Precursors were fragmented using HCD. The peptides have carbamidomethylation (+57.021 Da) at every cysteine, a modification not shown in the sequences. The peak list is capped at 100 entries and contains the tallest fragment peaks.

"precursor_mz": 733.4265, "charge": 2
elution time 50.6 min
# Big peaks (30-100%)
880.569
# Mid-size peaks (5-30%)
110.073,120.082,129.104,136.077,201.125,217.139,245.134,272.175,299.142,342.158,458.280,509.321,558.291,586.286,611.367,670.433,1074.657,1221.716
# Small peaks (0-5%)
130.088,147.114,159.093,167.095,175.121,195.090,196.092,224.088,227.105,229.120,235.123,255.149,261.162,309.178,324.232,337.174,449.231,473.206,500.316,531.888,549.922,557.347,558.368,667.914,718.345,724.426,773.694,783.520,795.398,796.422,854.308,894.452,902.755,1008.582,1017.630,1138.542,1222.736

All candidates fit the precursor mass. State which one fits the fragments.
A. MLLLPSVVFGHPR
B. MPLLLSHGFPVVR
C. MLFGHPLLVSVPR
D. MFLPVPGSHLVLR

C (MLFGHPLLVSVPR).

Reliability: 0.99
What each peak is:
  110.073 imm(H)
  120.082 imm(F)
  167.095 int GH-CO
  175.121 y1
  195.090 int GH
  217.139 a2
  235.123 int HP
  245.134 b2
  255.149 y2-NH3
  261.162 int LF
  272.175 y2
  324.232 int PLL
  342.158 int FGH
  449.231 b4
  458.280 y4
  500.316 y9-H2O++
  509.321 y9++
  557.347 y5
  558.291 a5
  586.286 b5
  611.367 y11++
  667.914 y12++
  670.433 y6
  724.426 p-H2O++
  783.520 y7
  796.422 b7
  880.569 y8
  1008.582 b9
  1017.630 y9
  1074.657 y10
  1221.716 y11